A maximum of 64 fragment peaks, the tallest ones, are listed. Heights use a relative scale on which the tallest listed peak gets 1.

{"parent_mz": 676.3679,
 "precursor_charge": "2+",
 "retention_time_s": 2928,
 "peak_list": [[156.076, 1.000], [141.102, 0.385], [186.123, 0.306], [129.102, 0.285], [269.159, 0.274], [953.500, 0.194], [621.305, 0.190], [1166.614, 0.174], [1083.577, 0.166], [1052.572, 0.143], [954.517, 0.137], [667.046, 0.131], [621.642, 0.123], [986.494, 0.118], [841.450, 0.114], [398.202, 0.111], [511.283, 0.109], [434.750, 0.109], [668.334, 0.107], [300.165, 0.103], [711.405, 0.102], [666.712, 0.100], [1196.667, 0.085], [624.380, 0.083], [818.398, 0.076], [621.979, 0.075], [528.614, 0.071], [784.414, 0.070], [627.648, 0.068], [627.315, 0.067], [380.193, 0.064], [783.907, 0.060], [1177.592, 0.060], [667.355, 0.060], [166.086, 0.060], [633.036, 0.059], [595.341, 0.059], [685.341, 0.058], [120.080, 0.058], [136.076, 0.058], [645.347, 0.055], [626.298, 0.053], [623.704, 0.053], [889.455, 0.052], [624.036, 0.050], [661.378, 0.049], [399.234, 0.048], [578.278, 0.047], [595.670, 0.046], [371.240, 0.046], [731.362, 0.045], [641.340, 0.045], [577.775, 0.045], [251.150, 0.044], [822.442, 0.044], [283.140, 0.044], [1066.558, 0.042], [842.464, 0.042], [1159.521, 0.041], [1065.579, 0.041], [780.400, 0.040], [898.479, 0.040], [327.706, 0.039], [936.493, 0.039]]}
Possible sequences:
#1 [+57.0215]-KNVNQSLLELH (75%)
#2 K[+57.0215]NVNQSLLELH (15%)
Positional isomers that this scan does not fully resolve.
Observed mass: 1350.721 Da
Annotated peaks under the best match:
156.076	y1
186.123	b1
251.150	y2-H2O
269.159	y2
283.140	b2-NH3
300.165	b2
371.240	a3
380.193	y3-H2O
398.202	y3
399.234	b3
511.283	y4
641.340	b5
667.355	parent-H2O²⁺
711.405	y6
822.442	y7-NH3
841.450	b7
953.500	y8
1052.572	y9
1065.579	b9-H2O
1066.558	b9-NH3
1083.577	b9
1166.614	y10
1196.667	b10

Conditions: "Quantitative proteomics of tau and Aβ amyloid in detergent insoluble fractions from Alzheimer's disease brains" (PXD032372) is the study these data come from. Species: Homo sapiens. Recorded for this sample: material: frontal cortex; clinical group: Alzheimer's disease. Protein cleavage by Lys-N. Fragmentation was carried out by HCD, with Orbitrap Eclipse as the instrument.